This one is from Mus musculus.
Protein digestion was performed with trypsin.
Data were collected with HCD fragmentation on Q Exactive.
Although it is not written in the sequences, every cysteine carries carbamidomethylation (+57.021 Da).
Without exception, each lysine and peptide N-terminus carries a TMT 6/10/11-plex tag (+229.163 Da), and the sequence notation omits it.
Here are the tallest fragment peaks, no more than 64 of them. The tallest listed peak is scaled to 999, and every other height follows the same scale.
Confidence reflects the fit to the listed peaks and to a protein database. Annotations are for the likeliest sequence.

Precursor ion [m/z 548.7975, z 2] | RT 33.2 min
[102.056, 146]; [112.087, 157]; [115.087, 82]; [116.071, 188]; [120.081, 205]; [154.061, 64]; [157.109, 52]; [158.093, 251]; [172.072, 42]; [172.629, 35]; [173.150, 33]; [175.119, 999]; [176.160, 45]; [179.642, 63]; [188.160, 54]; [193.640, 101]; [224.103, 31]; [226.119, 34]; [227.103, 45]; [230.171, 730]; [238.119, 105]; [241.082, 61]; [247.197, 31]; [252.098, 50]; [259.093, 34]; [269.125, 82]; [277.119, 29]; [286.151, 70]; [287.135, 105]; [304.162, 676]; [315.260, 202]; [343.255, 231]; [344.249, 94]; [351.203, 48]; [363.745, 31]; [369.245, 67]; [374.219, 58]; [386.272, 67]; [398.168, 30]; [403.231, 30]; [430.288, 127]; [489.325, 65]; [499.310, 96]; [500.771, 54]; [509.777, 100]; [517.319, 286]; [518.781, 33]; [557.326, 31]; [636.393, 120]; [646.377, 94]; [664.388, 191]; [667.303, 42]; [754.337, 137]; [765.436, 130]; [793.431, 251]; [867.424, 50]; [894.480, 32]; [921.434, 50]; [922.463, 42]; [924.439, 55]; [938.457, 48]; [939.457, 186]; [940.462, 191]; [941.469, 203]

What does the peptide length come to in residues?
The peptide has 7 residues.

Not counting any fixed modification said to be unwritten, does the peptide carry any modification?
Yes - deamidation on Q6.

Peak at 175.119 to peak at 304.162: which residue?
The spacing of 129.043 matches glutamine (Q) with deamidation, whose residue mass is 129.043.

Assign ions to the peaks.
175.12 [y1 +R], 304.16 [y2 +Q(deam)], 667.30 [y5 +SFE], 754.34 [y6 +S], 343.26 [b1 +I], 430.29 [b2 +S], 517.32 [b3 +S], 664.39 [b4 +F], 793.43 [b5 +E], 157.11 [y1-H2O], 158.09 [y1-NH3], 286.15 [y2-H2O], 287.14 [y2-NH3], 499.31 [b3-H2O], 646.38 [b4-H2O], 315.26 [a1], 489.33 [a3], 636.39 [a4], 765.44 [a5], 241.08 [int. EQ(deam)-H2O], 259.09 [int. EQ(deam)], 277.12 [int. FE], 102.06 [Imm-E], 112.09 [Imm-R-NH3], 120.08 [Imm-F], 230.17 [cleaved tag]

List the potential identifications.
ISSFEQ(deam)R - 99%

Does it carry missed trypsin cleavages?
Missed sites: 0.